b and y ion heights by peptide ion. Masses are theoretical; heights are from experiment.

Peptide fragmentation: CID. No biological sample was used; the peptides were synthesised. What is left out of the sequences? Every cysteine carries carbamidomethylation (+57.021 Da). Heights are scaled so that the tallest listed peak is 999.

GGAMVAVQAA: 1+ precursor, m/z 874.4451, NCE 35
388.219;20[y4]  416.196;50[b5]
459.256;50[y5]  487.233;140[b6]
558.325;90[y6]  586.302;330[b7]
714.360;410[b8]  760.402;10[y8]
785.397;999[b9]  817.424;30[y9]

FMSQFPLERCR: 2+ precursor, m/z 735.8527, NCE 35
279.116;333[b2]  335.150;541[y2]
366.148;166[b3]  367.192;83[y5^2+]
415.719;375[y6^2+]  489.253;291[y7^2+]
491.251;791[y3]  494.207;333[b4]
553.282;166[y8^2+]  568.781;208[b9^2+]
596.798;999[y9^2+]  620.293;291[y4]
641.275;375[b5]  648.797;291[b10^2+]
662.318;416[y10^2+]  830.430;791[y6]
851.412;83[b7]  977.499;166[y7]
980.455;375[b8]  1136.556;291[b9]
1192.589;83[y9]  1296.586;416[b10]
1323.630;125[y10]

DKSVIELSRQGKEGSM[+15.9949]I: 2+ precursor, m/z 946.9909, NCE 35
543.314;42[b5]  671.378;83[b12^2+]
672.356;83[b6]  680.328;83[y6]
735.899;250[b13^2+]  737.350;125[y7]
764.410;83[b14^2+]  781.914;83[y14^2+]
785.440;125[b7]  807.926;208[b15^2+]
825.430;250[y15^2+]  872.472;250[b8]
881.444;416[b16^2+]  889.477;999[y16^2+]
1021.510;166[y9]  1028.573;250[b9]
1108.542;250[y10]  1156.632;166[b10]
1213.654;125[b11]  1221.626;208[y11]
1341.749;416[b12]  1350.668;208[y12]
1463.752;125[y13]  1470.791;125[b13]

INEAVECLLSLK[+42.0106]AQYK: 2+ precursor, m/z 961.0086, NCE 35
310.176;80[y2]  357.177;20[b3]
428.214;30[b4]  438.235;80[y3]
509.272;370[y4]  527.282;50[b5]
656.325;50[b6]  679.377;659[y5]
782.924;10[y13^2+]  792.461;320[y6]
816.356;60[b7]  847.445;40[y14^2+]
879.493;999[y7]  887.956;30[b15^2+]
904.467;10[y15^2+]  929.440;220[b8]
992.578;350[y8]  1042.524;320[b9]
1105.662;130[y9]  1129.556;80[b10]
1242.640;100[b11]  1265.692;280[y10]
1394.735;509[y11]  1412.745;250[b12]
1483.782;130[b13]  1493.803;120[y12]
1564.840;50[y13]  1611.841;100[b14]
1693.883;10[y14]  1774.904;60[b15]

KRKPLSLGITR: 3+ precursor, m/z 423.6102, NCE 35
175.119;37[y1]  255.679;12[b4^2+]
276.167;75[y2]  280.182;37[y5^2+]
285.203;25[b2]  312.221;400[b5^2+]
355.737;275[b6^2+]  389.251;250[y3]
412.279;899[b7^2+]  413.298;337[b3]
440.790;87[b8^2+]  446.272;999[y4]
492.814;37[y9^2+]  497.332;112[b9^2+]
510.351;25[b4]  547.856;62[b10^2+]
559.356;287[y5]  570.864;62[y10^2+]
623.435;87[b5]  646.388;325[y6]
759.472;12[y7]

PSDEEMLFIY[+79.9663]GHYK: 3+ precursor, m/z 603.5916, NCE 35
185.092;20[b2]  300.119;50[b3]
310.176;90[y2]  374.147;90[y5^2+]
429.162;100[b4]  430.689;280[y6^2+]
447.235;70[y3]  504.257;999[y4]
558.204;210[b5]  560.765;180[y8^2+]
626.285;30[y9^2+]  689.245;300[b6]
690.807;100[y10^2+]  747.286;659[y5]
750.299;130[b12^2+]  755.328;40[y11^2+]
802.329;539[b7]  812.841;230[y12^2+]
831.831;120[b13^2+]  856.357;290[y13^2+]
860.370;509[y6]  949.397;290[b8]
1007.439;290[y7]  1062.481;60[b9]
1120.523;40[y8]

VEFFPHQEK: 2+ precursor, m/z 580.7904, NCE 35
229.118;230[b2]  276.155;20[y2]
319.666;70[y5^2+]  376.187;270[b3]
393.201;20[y6^2+]  404.214;50[y3]
466.735;420[y7^2+]  523.255;100[b4]
531.256;120[y8^2+]  541.273;80[y4]
620.308;40[b5]  638.326;999[y5]
757.367;70[b6]  785.394;340[y6]
885.425;40[b7]  932.462;579[y7]
1014.468;50[b8]  1061.505;20[y8]

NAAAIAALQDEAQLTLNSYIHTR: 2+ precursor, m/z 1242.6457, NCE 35
413.226;210[y3]  441.246;70[b5]
512.283;70[b6]  526.310;110[y4]
583.320;110[b7]  673.365;40[y11^2+]
689.373;180[y5]  696.404;170[b8]
708.883;10[y12^2+]  773.405;20[y13^2+]
776.405;350[y6]  824.462;100[b9]
830.918;40[y14^2+]  890.448;599[y7]
939.489;100[b10]  951.489;70[y16^2+]
987.008;150[y17^2+]  1003.532;470[y8]
1022.527;250[y18^2+]  1068.532;160[b11]
1079.069;170[y19^2+]  1104.580;999[y9]
1114.587;140[y20^2+]  1139.569;200[b12]
1150.106;250[y21^2+]  1155.590;40[b22^2+]
1185.624;120[y22^2+]  1217.664;659[y10]
1267.628;110[b13]  1345.722;509[y11]
1380.712;260[b14]  1416.759;519[y12]
1481.759;150[b15]  1545.802;609[y13]
1594.844;50[b16]  1660.829;729[y14]
1708.886;110[b17]  1788.887;440[y15]
1795.918;70[b18]  1901.972;310[y16]
1958.982;40[b19]  1973.009;310[y17]

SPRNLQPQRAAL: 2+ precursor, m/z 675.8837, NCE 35
341.193;133[b3]  397.219;33[b7^2+]
430.277;100[y4]  455.236;133[b4]
505.791;67[y9^2+]  539.299;599[b9^2+]
558.336;67[y5]  568.320;300[b5]
574.818;233[b10^2+]  583.841;633[y10^2+]
610.336;500[b11^2+]  632.368;466[y11^2+]
655.389;999[y6]  696.379;966[b6]
783.447;200[y7]  896.531;233[y8]
921.490;133[b8]  1010.574;433[y9]

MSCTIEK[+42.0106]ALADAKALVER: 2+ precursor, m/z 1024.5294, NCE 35
304.162;30[y2]  403.230;100[y3]
480.158;20[b4]  516.314;130[y4]
543.319;10[y10^2+]  587.351;320[y5]
593.242;50[b5]  663.891;30[y12^2+]
667.310;30[b12^2+]  715.446;220[y6]
722.285;30[b6]  728.412;100[y13^2+]
731.357;40[b13^2+]  766.876;30[b14^2+]
784.954;100[y14^2+]  786.483;999[y7]
823.418;30[b15^2+]  835.478;120[y15^2+]
872.952;50[b16^2+]  892.390;210[b7]
901.510;589[y8]  915.493;220[y16^2+]
937.474;110[b17^2+]  959.009;210[y17^2+]
963.427;330[b8]  972.547;939[y9]
1076.511;160[b9]  1085.631;739[y10]
1147.549;170[b10]  1156.668;869[y11]
1262.576;170[b11]  1326.774;330[y12]
1333.613;110[b12]  1455.817;519[y13]
1461.708;40[b13]  1532.745;130[b14]
1568.901;70[y14]  1645.829;110[b15]
1669.948;50[y15]  1744.897;20[b16]
1873.940;50[b17]

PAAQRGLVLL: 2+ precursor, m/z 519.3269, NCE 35
169.097;30[b2]  240.134;20[b3]
245.186;190[y2]  344.254;20[y3]
347.703;130[b7^2+]  368.193;20[b4]
397.238;819[b8^2+]  453.780;999[b9^2+]
524.294;30[b5]  581.315;10[b6]
670.461;20[y6]  694.399;180[b7]
793.468;559[b8]  798.520;30[y7]
869.557;100[y8]  906.552;70[b9]
940.594;30[y9]

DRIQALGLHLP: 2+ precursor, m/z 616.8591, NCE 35
502.785;879[b9^2+]  536.319;10[y5]
559.327;999[b10^2+]  697.399;20[b6]
754.421;20[b7]  867.505;140[b8]
1004.564;50[b9]